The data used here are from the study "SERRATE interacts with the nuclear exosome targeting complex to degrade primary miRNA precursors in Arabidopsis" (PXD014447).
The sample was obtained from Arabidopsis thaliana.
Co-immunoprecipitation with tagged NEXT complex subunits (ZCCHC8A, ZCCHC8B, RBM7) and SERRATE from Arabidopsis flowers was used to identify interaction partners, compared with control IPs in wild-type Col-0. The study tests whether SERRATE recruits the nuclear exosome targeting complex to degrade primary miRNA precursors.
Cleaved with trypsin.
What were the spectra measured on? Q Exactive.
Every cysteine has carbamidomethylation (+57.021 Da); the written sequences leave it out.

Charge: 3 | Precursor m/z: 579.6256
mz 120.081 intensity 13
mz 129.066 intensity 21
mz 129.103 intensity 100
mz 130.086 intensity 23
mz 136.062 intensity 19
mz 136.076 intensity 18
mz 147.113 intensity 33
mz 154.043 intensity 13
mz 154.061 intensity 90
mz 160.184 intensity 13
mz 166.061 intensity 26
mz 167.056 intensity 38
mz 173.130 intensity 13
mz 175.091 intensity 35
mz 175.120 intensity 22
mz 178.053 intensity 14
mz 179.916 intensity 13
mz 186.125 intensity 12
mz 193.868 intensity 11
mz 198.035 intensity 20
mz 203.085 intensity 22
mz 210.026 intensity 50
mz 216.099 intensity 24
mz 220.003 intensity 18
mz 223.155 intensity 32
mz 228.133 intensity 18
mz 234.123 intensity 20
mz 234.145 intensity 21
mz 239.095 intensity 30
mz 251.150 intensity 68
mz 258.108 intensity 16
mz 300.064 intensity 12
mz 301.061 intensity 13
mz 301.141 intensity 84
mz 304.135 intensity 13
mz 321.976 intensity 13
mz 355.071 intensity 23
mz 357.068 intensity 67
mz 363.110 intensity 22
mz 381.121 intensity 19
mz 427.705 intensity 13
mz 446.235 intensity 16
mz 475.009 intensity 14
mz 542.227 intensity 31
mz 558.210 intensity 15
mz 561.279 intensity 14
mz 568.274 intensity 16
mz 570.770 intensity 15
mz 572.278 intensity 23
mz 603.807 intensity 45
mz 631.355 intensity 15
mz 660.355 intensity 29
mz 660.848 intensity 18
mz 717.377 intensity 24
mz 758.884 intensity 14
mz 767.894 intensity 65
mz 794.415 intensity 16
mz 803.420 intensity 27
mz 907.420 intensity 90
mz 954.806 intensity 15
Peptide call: MATNLTVDGNRSDKSK
Posterior probability: 99%
Mods: none
Calculated mass: 1735.8523 Da
Error: +1.5 ppm
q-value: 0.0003
Precursor neutral mass: 1735.855 Da
Identified fragments: 129.103 y1-H2O, 130.086 y1-NH3, 147.113 y1, 175.091 a2, 203.085 b2, 234.145 y2, 304.135 b3, 446.235 y8++, 603.807 y11++, 660.355 y12++, 717.377 y13++, 758.884 y14-H2O++, 767.894 y14++, 794.415 y15-H2O++, 803.420 y15++